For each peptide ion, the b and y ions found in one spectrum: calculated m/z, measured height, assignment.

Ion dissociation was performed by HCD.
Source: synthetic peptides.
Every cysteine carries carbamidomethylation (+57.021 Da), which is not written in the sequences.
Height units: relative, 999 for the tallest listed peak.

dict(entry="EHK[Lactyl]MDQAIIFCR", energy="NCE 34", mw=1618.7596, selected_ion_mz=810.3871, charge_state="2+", peakList=[(175.119,567,"y1"),(267.109,941,"b2"),(421.179,49,"b6++"),(467.225,999,"b3"),(598.265,41,"b4"),(912.388,59,"b7"),(1025.472,48,"b8")])

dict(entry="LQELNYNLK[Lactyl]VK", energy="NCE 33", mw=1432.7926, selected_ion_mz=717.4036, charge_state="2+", peakList=[(147.113,317,"y1"),(242.150,935,"b2"),(246.181,156,"y2"),(371.193,443,"b3"),(446.297,388,"y3"),(559.381,236,"y4"),(673.424,315,"y5"),(761.383,36,"b6"),(836.488,401,"y6"),(875.426,37,"b7"),(950.531,684,"y7"),(1063.615,513,"y8"),(1192.657,999,"y9")])

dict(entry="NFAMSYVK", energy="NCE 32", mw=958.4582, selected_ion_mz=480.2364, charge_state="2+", peakList=[(147.113,393,"y1"),(246.181,352,"y2"),(262.119,467,"b2"),(333.156,138,"b3"),(409.245,168,"y3"),(423.215,2,"y7++"),(496.277,339,"y4"),(551.228,19,"b5"),(627.317,728,"y5"),(698.354,999,"y6"),(845.423,45,"y7")])

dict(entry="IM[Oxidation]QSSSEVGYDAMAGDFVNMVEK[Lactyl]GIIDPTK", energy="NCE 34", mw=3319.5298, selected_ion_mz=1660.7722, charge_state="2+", peakList=[(147.113,155,"y1"),(261.127,400,"b2"),(345.213,999,"y3"),(460.240,605,"y4"),(573.324,208,"y5"),(743.430,531,"y7"),(943.546,249,"y8"),(1072.589,429,"y9"),(1416.740,251,"y12")])

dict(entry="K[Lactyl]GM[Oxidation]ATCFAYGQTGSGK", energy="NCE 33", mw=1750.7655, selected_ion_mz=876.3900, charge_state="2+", peakList=[(147.113,346,"y1"),(204.134,999,"y2"),(258.145,45,"b2"),(652.276,15,"b11++"),(774.827,308,"b14++"),(1175.486,139,"b10"),(1303.545,258,"b11"),(1461.614,155,"b13")])

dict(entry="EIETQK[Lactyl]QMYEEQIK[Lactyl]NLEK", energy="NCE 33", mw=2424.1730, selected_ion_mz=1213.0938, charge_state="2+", peakList=[(147.113,169,"y1"),(243.134,364,"b2"),(372.177,239,"b3"),(503.282,534,"y4"),(703.398,999,"y5"),(816.483,421,"y6"),(929.457,240,"b7"),(1202.626,652,"y9"),(1365.690,532,"y10"),(1496.730,632,"y11")])

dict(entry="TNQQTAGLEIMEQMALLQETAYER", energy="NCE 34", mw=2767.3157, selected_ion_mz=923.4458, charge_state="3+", peakList=[(175.119,659,"y1"),(216.098,84,"b2"),(304.162,176,"y2"),(344.156,85,"b3"),(467.225,414,"y3"),(472.215,163,"b4"),(538.262,245,"y4"),(573.263,158,"b5"),(639.310,373,"y5"),(644.300,99,"b6"),(701.321,121,"b7"),(768.352,444,"y6"),(814.405,204,"b8"),(896.411,951,"y7"),(943.448,156,"b9"),(1009.495,999,"y8"),(1056.532,239,"b10"),(1122.579,491,"y9"),(1149.061,139,"y20++"),(1187.573,114,"b11"),(1193.616,405,"y10"),(1316.615,194,"b12"),(1324.657,283,"y11"),(1444.674,148,"b13")])

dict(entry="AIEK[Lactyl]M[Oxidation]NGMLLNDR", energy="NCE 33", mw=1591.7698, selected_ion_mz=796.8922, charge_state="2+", peakList=[(175.119,431,"y1"),(185.128,336,"b2"),(290.146,197,"y2"),(314.171,85,"b3"),(404.189,632,"y3"),(514.287,118,"b4"),(517.273,596,"y4"),(630.357,539,"y5"),(640.310,69,"y10++"),(761.397,185,"y6"),(818.419,607,"y7"),(932.462,999,"y8"),(1079.497,473,"y9"),(1279.613,177,"y10"),(1408.656,194,"y11")])

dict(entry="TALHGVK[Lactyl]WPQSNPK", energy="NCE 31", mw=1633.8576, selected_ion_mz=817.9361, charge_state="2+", peakList=[(147.113,220,"y1"),(173.092,82,"b2"),(244.166,999,"y2"),(286.176,3,"b3"),(358.208,107,"y3"),(423.235,165,"b4"),(445.241,66,"y4"),(480.257,221,"b5"),(573.299,124,"y5"),(579.325,123,"b6"),(595.819,75,"b10++"),(606.822,6,"y10++"),(670.352,401,"y6"),(675.352,213,"y11++"),(731.894,63,"y12++"),(779.441,153,"b7"),(856.431,121,"y7"),(965.520,59,"b8"),(1056.547,158,"y8"),(1062.573,8,"b9"),(1155.616,37,"y9"),(1190.632,6,"b10"),(1212.637,262,"y10"),(1277.664,15,"b11"),(1349.696,39,"y11"),(1391.707,4,"b12")])

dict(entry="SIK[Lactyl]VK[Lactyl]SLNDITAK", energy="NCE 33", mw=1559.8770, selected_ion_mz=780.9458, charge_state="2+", peakList=[(147.113,158,"y1"),(201.123,159,"b2"),(218.150,202,"y2"),(319.198,294,"y3"),(401.239,921,"b3"),(432.282,149,"y4"),(500.308,265,"b4"),(531.295,34,"y9++"),(547.309,119,"y5"),(661.352,233,"y6"),(680.888,133,"y11++"),(700.424,34,"b5"),(774.436,231,"y7"),(861.468,818,"y8"),(1061.584,999,"y9"),(1160.652,729,"y10"),(1360.768,221,"y11")])

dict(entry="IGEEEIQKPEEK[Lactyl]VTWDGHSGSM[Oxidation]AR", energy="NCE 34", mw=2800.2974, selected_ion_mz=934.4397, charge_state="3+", peakList=[(171.113,134,"b2"),(175.119,658,"y1"),(300.155,176,"b3"),(429.198,209,"b4"),(537.245,309,"y5"),(558.241,462,"b5"),(610.759,257,"y11++"),(624.277,509,"y6"),(671.325,217,"b6"),(799.383,242,"b7"),(818.357,607,"y8"),(927.478,162,"b8"),(933.384,528,"y9"),(934.967,429,"b15++"),(937.921,999,"y16++"),(1001.968,505,"y17++"),(1119.464,490,"y10"),(1122.539,140,"y19++"),(1220.511,529,"y11"),(1282.616,772,"b11"),(1482.732,372,"b12"),(1874.834,204,"y16")])

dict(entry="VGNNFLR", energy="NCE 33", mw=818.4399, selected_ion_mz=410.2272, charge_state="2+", peakList=[(157.097,101,"b2"),(175.119,503,"y1"),(271.140,14,"b3"),(288.203,143,"y2"),(385.183,11,"b4"),(435.271,111,"y3"),(532.251,22,"b5"),(549.314,100,"y4"),(663.357,247,"y5"),(720.379,999,"y6")])

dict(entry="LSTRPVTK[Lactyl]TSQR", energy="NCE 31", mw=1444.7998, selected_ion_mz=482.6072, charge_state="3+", peakList=[(175.119,323,"y1"),(201.123,104,"b2"),(229.640,4,"b4++"),(246.132,19,"y4++"),(302.171,12,"b3"),(303.178,38,"y2"),(327.700,9,"b6++"),(346.190,23,"y5++"),(378.224,6,"b7++"),(390.210,96,"y3"),(396.714,22,"y6++"),(446.248,7,"y7++"),(458.272,13,"b4"),(478.282,16,"b8++"),(491.257,206,"y4"),(494.775,25,"y8++"),(528.806,13,"b9++"),(555.325,8,"b5"),(572.825,40,"y9++"),(623.349,454,"y10++"),(654.393,40,"b6"),(666.865,999,"y11++"),(691.373,91,"y5"),(755.441,23,"b7"),(792.421,62,"y6"),(891.489,3,"y7"),(955.557,5,"b8"),(988.542,72,"y8")])

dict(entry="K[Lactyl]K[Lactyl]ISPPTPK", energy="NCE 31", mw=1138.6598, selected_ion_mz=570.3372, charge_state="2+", peakList=[(147.113,572,"y1"),(244.166,906,"y2"),(345.213,64,"y3"),(401.239,620,"b2"),(442.266,19,"y4"),(448.758,32,"b7++"),(470.279,60,"y8++"),(514.324,363,"b3"),(539.319,803,"y5"),(601.356,150,"b4"),(626.351,659,"y6"),(739.435,999,"y7"),(896.509,33,"b7"),(939.551,218,"y8")])